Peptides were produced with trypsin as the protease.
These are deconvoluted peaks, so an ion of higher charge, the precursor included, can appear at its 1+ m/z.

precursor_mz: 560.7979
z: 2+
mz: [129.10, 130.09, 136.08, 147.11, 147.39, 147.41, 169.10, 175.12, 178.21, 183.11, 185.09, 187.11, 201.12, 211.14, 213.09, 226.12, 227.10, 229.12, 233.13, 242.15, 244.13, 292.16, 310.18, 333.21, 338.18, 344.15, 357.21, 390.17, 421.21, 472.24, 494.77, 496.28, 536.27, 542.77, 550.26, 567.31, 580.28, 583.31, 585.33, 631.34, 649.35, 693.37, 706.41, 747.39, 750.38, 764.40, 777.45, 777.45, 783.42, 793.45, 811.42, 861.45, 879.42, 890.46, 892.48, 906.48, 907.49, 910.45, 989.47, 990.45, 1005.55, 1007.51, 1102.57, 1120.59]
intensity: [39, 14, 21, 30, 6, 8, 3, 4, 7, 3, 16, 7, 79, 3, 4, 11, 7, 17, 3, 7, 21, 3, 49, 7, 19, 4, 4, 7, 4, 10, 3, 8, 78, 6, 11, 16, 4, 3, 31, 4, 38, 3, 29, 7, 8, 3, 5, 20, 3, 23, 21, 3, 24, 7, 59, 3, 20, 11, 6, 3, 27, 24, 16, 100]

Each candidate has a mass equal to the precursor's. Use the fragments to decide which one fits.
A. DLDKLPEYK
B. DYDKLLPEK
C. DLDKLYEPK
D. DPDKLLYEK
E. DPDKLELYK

Answer: A
The counts of b and y ions that match are 12 for A, 2 for B, 10 for C, 3 for D and 5 for E.

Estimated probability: 99%
What each peak is:
  129.10 y(1)-H2O
  130.09 y(1)-NH3
  136.08 imm(Y)
  147.11 y(1)
  201.12 a(2)
  211.14 LP internal
  227.10 PE internal
  229.12 b(2)
  244.13 DK internal
  292.16 y(2)-H2O
  310.18 y(2)
  344.15 b(3)
  357.21 LDK internal
  390.17 PEY internal
  421.21 y(3)-H2O
  472.24 b(4)
  494.77 y(8)-NH3(2+)
  536.27 y(4)
  567.31 b(5)-H2O
  585.33 b(5)
  631.34 y(5)-H2O
  649.35 y(5)
  777.45 y(6)
  811.42 b(7)
  892.48 y(7)
  1005.55 y(8)
  1120.59 parent